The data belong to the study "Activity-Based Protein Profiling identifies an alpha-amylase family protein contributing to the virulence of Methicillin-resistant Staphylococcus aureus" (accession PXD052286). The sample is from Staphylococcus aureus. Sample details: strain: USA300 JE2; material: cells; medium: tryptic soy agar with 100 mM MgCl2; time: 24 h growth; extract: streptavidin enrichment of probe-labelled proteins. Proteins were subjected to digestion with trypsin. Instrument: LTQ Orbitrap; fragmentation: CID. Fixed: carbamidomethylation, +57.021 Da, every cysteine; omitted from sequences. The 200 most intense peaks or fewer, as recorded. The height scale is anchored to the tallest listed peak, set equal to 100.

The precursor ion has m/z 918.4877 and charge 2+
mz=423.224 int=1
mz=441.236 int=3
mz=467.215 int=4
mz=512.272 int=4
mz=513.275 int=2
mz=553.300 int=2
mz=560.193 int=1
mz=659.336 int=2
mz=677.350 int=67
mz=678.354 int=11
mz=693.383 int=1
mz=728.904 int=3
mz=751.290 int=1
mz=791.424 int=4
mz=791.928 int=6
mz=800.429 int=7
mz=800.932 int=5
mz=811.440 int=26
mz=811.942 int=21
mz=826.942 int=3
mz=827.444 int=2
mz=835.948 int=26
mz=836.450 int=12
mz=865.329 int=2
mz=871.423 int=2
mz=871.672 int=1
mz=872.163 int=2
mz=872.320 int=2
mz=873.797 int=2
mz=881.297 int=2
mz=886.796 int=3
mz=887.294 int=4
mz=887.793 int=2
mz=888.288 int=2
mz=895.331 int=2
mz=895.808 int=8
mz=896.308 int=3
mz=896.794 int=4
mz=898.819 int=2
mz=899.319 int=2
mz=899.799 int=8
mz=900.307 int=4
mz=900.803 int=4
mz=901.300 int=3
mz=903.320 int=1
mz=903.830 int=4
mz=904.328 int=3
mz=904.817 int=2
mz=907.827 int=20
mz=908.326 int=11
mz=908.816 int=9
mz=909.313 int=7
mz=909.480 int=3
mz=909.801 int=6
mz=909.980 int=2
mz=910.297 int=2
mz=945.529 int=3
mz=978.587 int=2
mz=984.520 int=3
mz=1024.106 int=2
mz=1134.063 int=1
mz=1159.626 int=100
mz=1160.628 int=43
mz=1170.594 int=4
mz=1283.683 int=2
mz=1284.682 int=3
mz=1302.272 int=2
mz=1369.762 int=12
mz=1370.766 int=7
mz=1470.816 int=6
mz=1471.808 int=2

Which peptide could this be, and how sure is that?
* DVPQIIWHGLPLTEAF | 99%

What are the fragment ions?
467.22 -> y4, 677.35 -> y6, 984.52 -> y9, 1170.59 -> y10, 1283.68 -> y11, 811.44 -> y14²⁺, 553.30 -> b5, 1159.63 -> b10, 1369.76 -> b12, 1470.82 -> b13, 800.43 -> b14²⁺, 835.95 -> b15²⁺, 659.34 -> y6-H2O, 791.42 -> b14-H2O²⁺, 826.94 -> b15-H2O²⁺, 909.48 -> precursor-H2O²⁺, 441.24 -> internal-PLTE, 512.27 -> internal-PLTEA, 513.28 -> internal-PLTEA+i, 678.35 -> y6+i, 791.93 -> b14-H2O²⁺+i, 800.93 -> b14²⁺+i, 811.94 -> y14²⁺+i, 827.44 -> b15-H2O²⁺+i, 836.45 -> b15²⁺+i, 909.98 -> precursor-H2O²⁺+i, 1160.63 -> b10+i, 1370.77 -> b12+i, 1471.81 -> b13+i

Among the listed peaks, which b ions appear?
b5, b10, b12, b13, b14 and b15.

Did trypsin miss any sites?
Zero missed sites.